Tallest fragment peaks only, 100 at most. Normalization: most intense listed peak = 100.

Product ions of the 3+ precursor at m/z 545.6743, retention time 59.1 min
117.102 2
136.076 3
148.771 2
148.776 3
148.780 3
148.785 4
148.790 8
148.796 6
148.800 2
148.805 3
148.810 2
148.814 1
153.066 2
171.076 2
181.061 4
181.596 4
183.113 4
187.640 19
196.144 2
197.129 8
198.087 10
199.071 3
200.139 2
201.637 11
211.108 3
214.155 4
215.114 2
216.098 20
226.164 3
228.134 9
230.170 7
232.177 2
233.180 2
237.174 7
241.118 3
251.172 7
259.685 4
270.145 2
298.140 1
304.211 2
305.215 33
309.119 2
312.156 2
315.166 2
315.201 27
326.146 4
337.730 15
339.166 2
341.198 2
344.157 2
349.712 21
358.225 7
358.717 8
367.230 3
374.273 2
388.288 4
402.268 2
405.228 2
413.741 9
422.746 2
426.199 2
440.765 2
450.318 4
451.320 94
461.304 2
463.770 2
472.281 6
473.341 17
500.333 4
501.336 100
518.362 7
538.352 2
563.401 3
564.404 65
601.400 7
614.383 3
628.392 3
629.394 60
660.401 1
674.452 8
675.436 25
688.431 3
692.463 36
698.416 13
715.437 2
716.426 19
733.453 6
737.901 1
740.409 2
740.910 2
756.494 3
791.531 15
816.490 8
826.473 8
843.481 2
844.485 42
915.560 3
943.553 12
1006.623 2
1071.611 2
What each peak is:
y1 +K[TMTpro]: 451.32
y1++: 226.16
y2 +L: 564.40
y3 +Q: 692.46
y4 +V: 791.53
y6 +SQ: 1006.62
b1 +[TMTpro]-P: 402.27
b2 +V: 501.34
b3 +Q: 629.39
b4 +S: 716.43
b5 +Q: 844.49
b6 +V: 943.55
b7 +Q: 1071.61
y3-H2O: 674.45
y3-NH3: 675.44
b4-H2O: 698.42
b5-H2O: 826.47
a1: 374.27
a2: 473.34
a3: 601.40
a4: 688.43
a5: 816.49
a6: 915.56
QS-H2O internal: 198.09
VQ-CO internal: 200.14
QS internal: 216.10
VQ internal: 228.13
VQS internal: 315.17
QSQ-H2O internal: 326.15
QSQ internal: 344.16
cleaved tag: 305.22
Plausible peptides:
  [TMTpro]-PVQSQVQLK[TMTpro] | near certain
Modifications: a TMTpro tag on the N-terminus and a TMTpro tag on K9 | Molecular formula: C61[13C]14H129N15[15N]4O20 | Protein match: Ornithine transcarbamylase, mitochondrial (Otc, P11725) | Location: 30-38 | Species: Mus musculus | Neutral mass: 1634.001 Da | Order taken from the database: none

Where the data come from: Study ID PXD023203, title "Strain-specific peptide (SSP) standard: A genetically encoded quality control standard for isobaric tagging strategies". Taxon: Mus musculus. Recorded for this sample: material: liver; mixed channels: liver from 8 mouse strains (129S1/SvImJ, A/J, C57BL/6J, CAST/EiJ, NOD/ShiLtJ, NZO/HlLtJ, PWK/PhJ, WSB/EiJ). The proteins underwent trypsin digestion. The spectra come from Orbitrap Eclipse, and fragmentation was by HCD.